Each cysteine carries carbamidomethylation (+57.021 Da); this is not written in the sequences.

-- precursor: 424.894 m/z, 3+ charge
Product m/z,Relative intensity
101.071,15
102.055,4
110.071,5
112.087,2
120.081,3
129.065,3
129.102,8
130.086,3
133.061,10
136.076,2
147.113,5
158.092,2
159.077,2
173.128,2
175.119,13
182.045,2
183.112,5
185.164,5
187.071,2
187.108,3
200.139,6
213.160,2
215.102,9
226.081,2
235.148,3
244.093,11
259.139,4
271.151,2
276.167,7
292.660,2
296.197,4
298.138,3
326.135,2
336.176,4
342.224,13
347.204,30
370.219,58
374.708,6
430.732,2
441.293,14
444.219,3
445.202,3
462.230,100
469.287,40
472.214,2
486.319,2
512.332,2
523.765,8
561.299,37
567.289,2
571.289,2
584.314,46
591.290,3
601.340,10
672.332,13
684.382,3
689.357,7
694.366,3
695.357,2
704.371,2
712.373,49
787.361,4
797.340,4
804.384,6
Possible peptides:
* RGGVVDQVDATR (confidence 99%)
Matched intensity: 81%
Bond coverage: 9 of 11
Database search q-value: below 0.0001
Stretches of unproven order: R1-G3
Peak labels: 175.119 -> y1 +R; 276.167 -> y2 +T; 347.204 -> y3 +A; 462.230 -> y4 +D; 561.299 -> y5 +V; 689.357 -> y6 +Q; 804.384 -> y7 +D; 271.151 -> b3 +RGG; 370.219 -> b4 +V; 469.287 -> b5 +V; 235.148 -> b5^2+; 584.314 -> b6 +D; 292.660 -> b6^2+; 712.373 -> b7 +Q; 158.092 -> y1-NH3; 259.139 -> y2-NH3; 444.219 -> y4-H2O; 445.202 -> y4-NH3; 672.332 -> y6-NH3; 336.176 -> y6-H2O^2+; 787.361 -> y7-NH3; 567.289 -> b6-NH3; 694.366 -> b7-H2O; 342.224 -> a4; 441.293 -> a5; 684.382 -> a7; 159.077 -> internal DA-CO; 187.071 -> internal DA; 187.108 -> internal VD-CO; 215.102 -> internal VD; 244.093 -> internal DQ; 101.071 -> Q immonium; 112.087 -> R-NH3 immonium

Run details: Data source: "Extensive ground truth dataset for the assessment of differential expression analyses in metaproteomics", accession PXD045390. The proteins underwent trypsin digestion. Spectra were acquired by HCD fragmentation; the instrument was Orbitrap Exploris 480.